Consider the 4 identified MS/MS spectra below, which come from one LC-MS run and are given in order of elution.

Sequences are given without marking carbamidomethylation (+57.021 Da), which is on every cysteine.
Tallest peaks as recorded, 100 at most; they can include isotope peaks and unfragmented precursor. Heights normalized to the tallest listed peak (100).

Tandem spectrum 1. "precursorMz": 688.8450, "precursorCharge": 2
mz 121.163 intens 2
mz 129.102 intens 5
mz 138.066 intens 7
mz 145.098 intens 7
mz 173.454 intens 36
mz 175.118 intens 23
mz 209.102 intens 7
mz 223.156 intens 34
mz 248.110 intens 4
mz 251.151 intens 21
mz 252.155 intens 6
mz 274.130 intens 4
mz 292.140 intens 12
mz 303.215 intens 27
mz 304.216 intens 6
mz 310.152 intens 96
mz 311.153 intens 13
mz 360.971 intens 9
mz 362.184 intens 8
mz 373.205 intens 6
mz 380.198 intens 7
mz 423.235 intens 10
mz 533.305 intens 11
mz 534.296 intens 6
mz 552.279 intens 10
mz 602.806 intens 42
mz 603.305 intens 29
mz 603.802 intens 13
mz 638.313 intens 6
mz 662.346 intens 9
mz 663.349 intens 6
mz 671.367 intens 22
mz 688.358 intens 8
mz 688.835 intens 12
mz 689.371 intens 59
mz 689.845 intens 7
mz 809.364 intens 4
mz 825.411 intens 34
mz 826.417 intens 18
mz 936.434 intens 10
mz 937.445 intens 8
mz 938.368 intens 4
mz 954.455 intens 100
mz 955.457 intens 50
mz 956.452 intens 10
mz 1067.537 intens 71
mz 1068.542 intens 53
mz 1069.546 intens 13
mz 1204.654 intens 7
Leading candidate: TAHIEYETEKR [near certain, 99%]
Elemental formula: C59H93N17O21; Precursor error: +1.6 ppm; Matched intensity: 77%; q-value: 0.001; Organism: Fusobacterium nucleatum; Order not shown by the fragments: T1-A2, T8-E9
Matched peaks: 175.118 (y1 +R), 303.215 (y2 +K), 533.305 (y4 +TE), 662.346 (y5 +E), 825.411 (y6 +Y), 954.455 (y7 +E), 1067.537 (y8 +I), 602.806 (y9++ +H), 310.152 (b3 +TAH), 423.235 (b4 +I), 552.279 (b5 +E), 936.434 (y7-H2O), 292.140 (b3-H2O), 145.098 (a2), 209.102 (int. AH), 223.156 (int. HI-CO), 251.151 (int. HI), 252.155 (int. HI iso1), 304.216 (y2 iso1), 311.153 (b3 iso1), 603.305 (y9++ iso1), 603.802 (y9++ iso2), 663.349 (y5 iso1), 826.417 (y6 iso1), 937.445 (y7-H2O iso1), 955.457 (y7 iso1), 956.452 (y7 iso2), 1068.542 (y8 iso1), 1069.546 (y8 iso2)

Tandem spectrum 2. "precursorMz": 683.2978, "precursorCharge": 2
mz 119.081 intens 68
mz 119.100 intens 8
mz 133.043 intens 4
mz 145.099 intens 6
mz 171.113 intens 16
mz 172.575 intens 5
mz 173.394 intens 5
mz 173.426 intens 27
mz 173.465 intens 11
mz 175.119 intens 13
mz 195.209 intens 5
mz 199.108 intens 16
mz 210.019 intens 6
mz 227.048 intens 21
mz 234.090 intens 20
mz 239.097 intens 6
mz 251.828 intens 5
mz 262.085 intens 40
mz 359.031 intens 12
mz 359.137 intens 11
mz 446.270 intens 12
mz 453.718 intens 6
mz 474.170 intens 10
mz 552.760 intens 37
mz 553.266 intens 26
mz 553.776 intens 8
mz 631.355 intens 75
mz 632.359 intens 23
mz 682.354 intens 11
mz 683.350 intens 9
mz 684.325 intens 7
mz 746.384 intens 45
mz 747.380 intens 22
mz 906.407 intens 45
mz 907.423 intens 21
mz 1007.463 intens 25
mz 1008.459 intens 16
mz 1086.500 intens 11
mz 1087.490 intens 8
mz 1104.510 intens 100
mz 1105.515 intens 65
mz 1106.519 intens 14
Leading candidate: TCPTCN[Deamidated]GQGTIR [near certain, 99%]
Elemental formula: C52H88N18O21S2; Precursor error: -0.2 ppm; Matched intensity: 68%; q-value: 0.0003; Organism: Fusobacterium nucleatum; Order not shown by the fragments: T1-C2, G7-Q8, G9-I11
Matched peaks: 175.119 (y1 +R), 446.270 (y4 +GTI), 631.355 (y6 +GQ), 746.384 (y7 +N[Deamidated]), 906.407 (y8 +C), 1007.463 (y9 +T), 1104.510 (y10 +P), 552.760 (y10++), 262.085 (b2 +TC), 359.137 (b3 +P), 1086.500 (y10-H2O), 234.090 (a2), 171.113 (int. PT-CO), 199.108 (int. PT), 133.043 (imm(C(cam))), 553.266 (y10++ iso1), 632.359 (y6 iso1), 1008.459 (y9 iso1), 1105.515 (y10 iso1), 1106.519 (y10 iso2)

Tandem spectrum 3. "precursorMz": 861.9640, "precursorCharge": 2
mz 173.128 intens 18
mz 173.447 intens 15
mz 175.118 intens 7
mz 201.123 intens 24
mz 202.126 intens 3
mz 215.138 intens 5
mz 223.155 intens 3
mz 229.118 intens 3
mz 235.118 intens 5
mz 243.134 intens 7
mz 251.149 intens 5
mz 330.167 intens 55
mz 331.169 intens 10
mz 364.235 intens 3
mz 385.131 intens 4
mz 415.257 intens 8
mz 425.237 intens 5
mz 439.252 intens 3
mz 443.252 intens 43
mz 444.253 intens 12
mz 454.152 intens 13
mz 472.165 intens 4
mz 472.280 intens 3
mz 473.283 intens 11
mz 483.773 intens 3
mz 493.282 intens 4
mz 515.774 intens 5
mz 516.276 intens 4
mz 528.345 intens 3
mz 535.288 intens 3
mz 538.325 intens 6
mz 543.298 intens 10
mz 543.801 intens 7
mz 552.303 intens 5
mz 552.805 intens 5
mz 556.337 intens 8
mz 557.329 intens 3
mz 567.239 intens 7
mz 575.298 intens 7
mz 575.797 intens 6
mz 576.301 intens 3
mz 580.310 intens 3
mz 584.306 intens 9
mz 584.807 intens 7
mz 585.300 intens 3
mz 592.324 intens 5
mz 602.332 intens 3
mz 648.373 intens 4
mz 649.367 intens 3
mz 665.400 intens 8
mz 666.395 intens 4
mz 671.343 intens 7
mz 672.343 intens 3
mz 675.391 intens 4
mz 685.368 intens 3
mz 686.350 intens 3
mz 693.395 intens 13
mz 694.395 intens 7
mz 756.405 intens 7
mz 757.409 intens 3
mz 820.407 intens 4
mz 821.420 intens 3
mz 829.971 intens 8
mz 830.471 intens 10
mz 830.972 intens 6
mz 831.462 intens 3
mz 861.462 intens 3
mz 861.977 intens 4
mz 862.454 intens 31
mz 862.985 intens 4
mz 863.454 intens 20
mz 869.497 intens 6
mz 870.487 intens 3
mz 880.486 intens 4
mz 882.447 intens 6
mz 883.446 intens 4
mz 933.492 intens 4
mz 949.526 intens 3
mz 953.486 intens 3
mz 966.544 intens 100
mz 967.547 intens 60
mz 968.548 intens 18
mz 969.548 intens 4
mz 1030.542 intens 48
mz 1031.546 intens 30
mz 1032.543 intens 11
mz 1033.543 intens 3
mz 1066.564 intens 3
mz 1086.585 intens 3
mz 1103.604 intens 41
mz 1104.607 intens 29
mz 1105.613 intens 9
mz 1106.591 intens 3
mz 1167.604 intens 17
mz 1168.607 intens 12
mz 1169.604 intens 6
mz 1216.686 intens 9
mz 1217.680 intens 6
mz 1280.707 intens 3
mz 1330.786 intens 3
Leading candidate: TVELIHPIAM[Oxidation]EQGLR [near certain, 99%]
Elemental formula: C75H127N21O23S; Precursor error: +0.0 ppm; Matched intensity: 78%; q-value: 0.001; Organism: Fusobacterium nucleatum; Order not shown by the fragments: T1-V2, A9-M10, Q12-L14
Matched peaks: 175.118 (y1 +R), 473.283 (y4 +QGL), 602.332 (y5 +E), 820.407 (y7 +AM[Oxidation]), 933.492 (y8 +I), 1030.542 (y9 +P), 515.774 (y9++), 1167.604 (y10 +H), 584.306 (y10++), 1280.707 (y11 +I), 201.123 (b2 +TV), 330.167 (b3 +E), 443.252 (b4 +L), 556.337 (b5 +I), 693.395 (b6 +H), 585.300 (y5-NH3), 685.368 (y6-CH4SO), 756.405 (y7-CH4SO), 966.544 (y9-CH4SO), 483.773 (y9-CH4SO++), 575.298 (y10-H2O++), 1216.686 (y11-CH4SO), 425.237 (b4-H2O), 538.325 (b5-H2O), 675.391 (b6-H2O), 1103.604 (b10-H2O), 552.303 (b10-H2O++), 173.128 (a2), 415.257 (a4), 528.345 (a5), 665.400 (a6), 829.971 (p-CH4SO++), 229.118 (int. VE), 235.118 (int. HP), 243.134 (int. EL), 364.235 (int. LIH), 493.282 (int. ELIH), 202.126 (b2 iso1), 331.169 (b3 iso1), 444.253 (b4 iso1), 516.276 (y9++ iso1), 552.805 (b10-H2O++ iso1), 575.797 (y10-H2O++ iso1), 576.301 (y10-H2O++ iso2), 584.807 (y10++ iso1), 694.395 (b6 iso1), 757.409 (y7-CH4SO iso1), 830.471 (p-CH4SO++ iso1), 830.972 (p-CH4SO++ iso2), 967.547 (y9-CH4SO iso1), 968.548 (y9-CH4SO iso2), 969.548 (y9-CH4SO iso3), 1031.546 (y9 iso1), 1032.543 (y9 iso2), 1033.543 (y9 iso3), 1104.607 (b10-H2O iso1), 1105.613 (b10-H2O iso2), 1168.607 (y10 iso1), 1169.604 (y10 iso2), 1217.680 (y11-CH4SO iso1)

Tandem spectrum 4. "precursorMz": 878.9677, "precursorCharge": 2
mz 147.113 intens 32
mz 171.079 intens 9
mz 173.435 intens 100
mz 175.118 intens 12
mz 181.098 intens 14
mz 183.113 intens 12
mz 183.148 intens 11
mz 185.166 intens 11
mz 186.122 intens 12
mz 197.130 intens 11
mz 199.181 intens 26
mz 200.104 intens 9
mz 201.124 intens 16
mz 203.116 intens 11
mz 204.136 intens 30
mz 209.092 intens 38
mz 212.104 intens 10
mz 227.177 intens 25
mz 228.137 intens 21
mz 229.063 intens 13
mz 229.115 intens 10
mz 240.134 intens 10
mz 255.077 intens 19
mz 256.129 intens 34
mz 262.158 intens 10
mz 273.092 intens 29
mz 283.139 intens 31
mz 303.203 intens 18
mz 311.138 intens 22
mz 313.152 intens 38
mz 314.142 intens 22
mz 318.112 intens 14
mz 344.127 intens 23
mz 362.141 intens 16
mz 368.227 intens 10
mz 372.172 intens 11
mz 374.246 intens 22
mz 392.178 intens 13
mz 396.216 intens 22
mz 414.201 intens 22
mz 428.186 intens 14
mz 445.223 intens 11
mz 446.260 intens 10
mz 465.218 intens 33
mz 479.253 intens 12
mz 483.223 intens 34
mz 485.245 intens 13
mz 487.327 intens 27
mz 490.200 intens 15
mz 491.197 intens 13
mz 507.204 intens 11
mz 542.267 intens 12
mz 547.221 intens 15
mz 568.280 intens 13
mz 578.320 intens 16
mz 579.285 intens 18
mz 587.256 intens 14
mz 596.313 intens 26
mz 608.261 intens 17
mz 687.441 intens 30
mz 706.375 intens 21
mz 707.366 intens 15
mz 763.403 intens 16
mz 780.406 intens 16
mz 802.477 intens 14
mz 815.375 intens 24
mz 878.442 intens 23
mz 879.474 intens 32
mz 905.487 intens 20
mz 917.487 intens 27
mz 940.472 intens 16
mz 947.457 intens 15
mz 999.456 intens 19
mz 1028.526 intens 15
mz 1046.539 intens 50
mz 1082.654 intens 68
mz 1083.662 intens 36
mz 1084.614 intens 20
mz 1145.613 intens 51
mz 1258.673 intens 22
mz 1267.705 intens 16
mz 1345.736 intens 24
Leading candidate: [Acetyl]-M[Oxidation]TAQGQPNAITVLAVGK [very likely, 90%]
Elemental formula: C75H129N21O25S; Precursor error: +1.1 ppm; Matched intensity: 23%; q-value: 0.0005; Organism: Fusobacterium nucleatum; Order not shown by the fragments: M1-A3, P7-I10, T11-V12
Matched peaks: 147.113 (y1 +K), 204.136 (y2 +G), 303.203 (y3 +V), 374.246 (y4 +A), 487.327 (y5 +L), 687.441 (y7 +TV), 1082.654 (y11), 362.141 (b3 +[Acetyl]-M[Oxidation]TA), 490.200 (b4 +Q), 547.221 (b5 +G), 273.092 (b2-H2O), 344.127 (b3-H2O), 483.223 (b5-CH4SO), 1083.662 (y11 iso1)

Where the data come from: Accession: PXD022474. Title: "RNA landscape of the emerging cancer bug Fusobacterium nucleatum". Sample organism: Fusobacterium nucleatum subsp. nucleatum ATCC 23726. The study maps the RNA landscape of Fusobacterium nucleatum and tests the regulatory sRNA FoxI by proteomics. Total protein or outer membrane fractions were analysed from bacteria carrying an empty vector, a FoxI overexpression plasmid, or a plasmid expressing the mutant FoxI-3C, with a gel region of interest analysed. Proteins alkylated, acetone precipitated and trypsin digested; peptides desalted and analysed by nano LC-MS/MS on an Orbitrap Fusion with PicoView ion source. Sample conditions: strain: ATCC 23726. The proteins underwent trypsin digestion. MS/MS on Orbitrap Fusion, fragmentation by HCD.